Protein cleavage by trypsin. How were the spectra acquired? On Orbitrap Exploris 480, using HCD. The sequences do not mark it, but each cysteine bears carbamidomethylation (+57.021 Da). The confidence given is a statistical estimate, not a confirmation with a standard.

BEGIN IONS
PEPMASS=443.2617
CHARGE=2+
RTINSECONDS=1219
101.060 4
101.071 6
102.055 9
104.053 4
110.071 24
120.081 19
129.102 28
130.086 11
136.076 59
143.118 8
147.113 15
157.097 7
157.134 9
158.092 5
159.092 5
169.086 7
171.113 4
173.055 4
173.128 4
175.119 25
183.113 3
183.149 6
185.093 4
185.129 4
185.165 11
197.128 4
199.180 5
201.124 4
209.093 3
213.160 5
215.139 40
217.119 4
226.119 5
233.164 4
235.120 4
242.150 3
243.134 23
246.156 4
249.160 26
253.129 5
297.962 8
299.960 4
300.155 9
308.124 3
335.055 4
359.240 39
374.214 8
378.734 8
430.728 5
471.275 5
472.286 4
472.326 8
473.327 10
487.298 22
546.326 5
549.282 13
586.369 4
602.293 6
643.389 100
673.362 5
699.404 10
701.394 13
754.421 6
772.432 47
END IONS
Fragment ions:
  175.119 y1
  246.156 y2
  374.214 y3
  487.298 y4
  586.369 y5
  643.389 y6
  772.432 y7
  243.134 b2
  300.155 b3
  158.092 y1-NH3
  215.139 a2
  101.071 immonium Q
Rank 1: IQ[Deamidated]GVIQAR [99%]
Theoretical neutral mass: 884.5080 Da
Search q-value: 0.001
Observed mass: 884.509 Da
Residues whose order the peaks leave open: none